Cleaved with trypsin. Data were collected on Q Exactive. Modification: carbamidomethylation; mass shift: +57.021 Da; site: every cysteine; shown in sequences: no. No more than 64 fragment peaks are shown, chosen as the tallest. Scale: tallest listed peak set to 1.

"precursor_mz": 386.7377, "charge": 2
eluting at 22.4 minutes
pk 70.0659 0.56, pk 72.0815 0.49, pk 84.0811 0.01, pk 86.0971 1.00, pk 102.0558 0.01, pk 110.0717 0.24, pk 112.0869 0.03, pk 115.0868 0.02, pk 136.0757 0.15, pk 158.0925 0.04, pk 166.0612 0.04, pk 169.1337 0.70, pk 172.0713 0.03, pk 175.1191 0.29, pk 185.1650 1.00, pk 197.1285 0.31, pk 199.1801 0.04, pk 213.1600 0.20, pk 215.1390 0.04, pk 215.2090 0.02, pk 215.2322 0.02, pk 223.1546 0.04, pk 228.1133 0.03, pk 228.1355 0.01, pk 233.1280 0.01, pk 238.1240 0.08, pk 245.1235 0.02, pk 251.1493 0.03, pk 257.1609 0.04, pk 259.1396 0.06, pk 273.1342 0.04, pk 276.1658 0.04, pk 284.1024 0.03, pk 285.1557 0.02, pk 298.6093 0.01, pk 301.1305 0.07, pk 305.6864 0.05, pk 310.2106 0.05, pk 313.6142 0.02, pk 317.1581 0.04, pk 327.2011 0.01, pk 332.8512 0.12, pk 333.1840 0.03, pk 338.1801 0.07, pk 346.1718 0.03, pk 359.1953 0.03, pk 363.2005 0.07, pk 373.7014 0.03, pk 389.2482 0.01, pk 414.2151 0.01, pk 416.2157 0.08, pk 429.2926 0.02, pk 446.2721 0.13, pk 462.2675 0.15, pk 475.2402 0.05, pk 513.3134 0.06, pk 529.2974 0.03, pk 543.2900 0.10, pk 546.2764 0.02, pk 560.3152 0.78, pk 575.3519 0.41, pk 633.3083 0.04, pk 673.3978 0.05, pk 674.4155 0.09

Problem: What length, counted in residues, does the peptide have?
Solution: The peptide is 7 residues long.

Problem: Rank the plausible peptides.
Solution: VINGLTR - 99%

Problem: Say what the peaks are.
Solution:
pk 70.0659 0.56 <?>, pk 72.0815 0.49 <Imm-V>, pk 84.0811 0.01 <?>, pk 86.0971 1.00 <Imm-L/I>, pk 102.0558 0.01 <?>, pk 110.0717 0.24 <?>, pk 112.0869 0.03 <Imm-R-NH3>, pk 115.0868 0.02 <?>, pk 136.0757 0.15 <?>, pk 158.0925 0.04 <y1-NH3>, pk 166.0612 0.04 <?>, pk 169.1337 0.70 <?>, pk 172.0713 0.03 <NG internal>, pk 175.1191 0.29 <y1>, pk 185.1650 1.00 <a2>, pk 197.1285 0.31 <LT-H2O internal>, pk 199.1801 0.04 <?>, pk 213.1600 0.20 <b2>, pk 215.1390 0.04 <LT internal>, pk 215.2090 0.02 <?>, pk 215.2322 0.02 <?>, pk 223.1546 0.04 <?>, pk 228.1133 0.03 <?>, pk 228.1355 0.01 <IN internal>, pk 233.1280 0.01 <?>, pk 238.1240 0.08 <?>, pk 245.1235 0.02 <?>, pk 251.1493 0.03 <?>, pk 257.1609 0.04 <?>, pk 259.1396 0.06 <y2-NH3>, pk 273.1342 0.04 <?>, pk 276.1658 0.04 <y2>, pk 284.1024 0.03 <?>, pk 285.1557 0.02 <ING internal>, pk 298.6093 0.01 <?>, pk 301.1305 0.07 <?>, pk 305.6864 0.05 <?>, pk 310.2106 0.05 <?>, pk 313.6142 0.02 <?>, pk 317.1581 0.04 <?>, pk 327.2011 0.01 <b3>, pk 332.8512 0.12 <?>, pk 333.1840 0.03 <?>, pk 338.1801 0.07 <?>, pk 346.1718 0.03 <?>, pk 359.1953 0.03 <?>, pk 363.2005 0.07 <?>, pk 373.7014 0.03 <?>, pk 389.2482 0.01 <y3>, pk 414.2151 0.01 <?>, pk 416.2157 0.08 <?>, pk 429.2926 0.02 <?>, pk 446.2721 0.13 <y4>, pk 462.2675 0.15 <?>, pk 475.2402 0.05 <?>, pk 513.3134 0.06 <?>, pk 529.2974 0.03 <?>, pk 543.2900 0.10 <y5-NH3>, pk 546.2764 0.02 <?>, pk 560.3152 0.78 <y5>, pk 575.3519 0.41 <?>, pk 633.3083 0.04 <?>, pk 673.3978 0.05 <y6>, pk 674.4155 0.09 <?>

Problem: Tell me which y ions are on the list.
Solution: y1, y2, y3, y4, y5 and y6.

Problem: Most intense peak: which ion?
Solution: Peak at m/z 185.1650, assigned a2: the first 2 residues (VI), charge 1+, minus CO.